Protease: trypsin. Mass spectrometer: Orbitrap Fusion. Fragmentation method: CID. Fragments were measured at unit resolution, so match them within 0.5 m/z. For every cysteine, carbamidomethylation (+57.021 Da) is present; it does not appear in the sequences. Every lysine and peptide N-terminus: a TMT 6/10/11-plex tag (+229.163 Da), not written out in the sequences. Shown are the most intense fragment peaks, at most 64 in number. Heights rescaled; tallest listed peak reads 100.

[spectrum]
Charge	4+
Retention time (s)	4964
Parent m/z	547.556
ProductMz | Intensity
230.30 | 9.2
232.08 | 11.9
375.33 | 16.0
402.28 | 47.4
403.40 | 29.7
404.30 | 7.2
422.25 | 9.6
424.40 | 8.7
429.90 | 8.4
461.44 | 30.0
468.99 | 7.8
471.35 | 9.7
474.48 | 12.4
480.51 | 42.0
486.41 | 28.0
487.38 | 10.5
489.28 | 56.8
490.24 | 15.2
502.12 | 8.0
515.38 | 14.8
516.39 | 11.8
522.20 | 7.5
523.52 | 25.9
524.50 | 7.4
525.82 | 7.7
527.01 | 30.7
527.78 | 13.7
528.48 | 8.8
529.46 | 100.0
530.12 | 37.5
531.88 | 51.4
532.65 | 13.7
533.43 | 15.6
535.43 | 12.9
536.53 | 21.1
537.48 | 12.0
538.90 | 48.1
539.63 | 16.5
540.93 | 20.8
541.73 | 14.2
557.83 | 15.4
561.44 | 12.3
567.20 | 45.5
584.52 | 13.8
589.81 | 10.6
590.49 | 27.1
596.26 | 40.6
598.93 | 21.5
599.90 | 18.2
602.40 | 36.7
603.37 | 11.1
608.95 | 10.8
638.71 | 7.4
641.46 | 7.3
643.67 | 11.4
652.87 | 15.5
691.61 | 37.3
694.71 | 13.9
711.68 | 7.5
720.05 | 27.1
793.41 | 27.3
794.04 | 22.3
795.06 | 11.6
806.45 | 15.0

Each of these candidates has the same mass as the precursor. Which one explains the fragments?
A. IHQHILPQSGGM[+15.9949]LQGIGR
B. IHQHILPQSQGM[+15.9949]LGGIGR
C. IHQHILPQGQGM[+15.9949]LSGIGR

Candidate C.

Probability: 0.99
Marked peaks:
232.08	y2
402.28	y4
429.90	b5++
461.44	b10+++
480.51	b2 or b11+++
486.41	b6++
489.28	y5
490.24	y5 isotope
529.46	b12+++
567.20	b13+++
596.26	b14+++
598.93	b8++
602.40	y6
603.37	y6 isotope
608.95	y12++
691.61	b10++
720.05	b11++
793.41	b12++
806.45	y8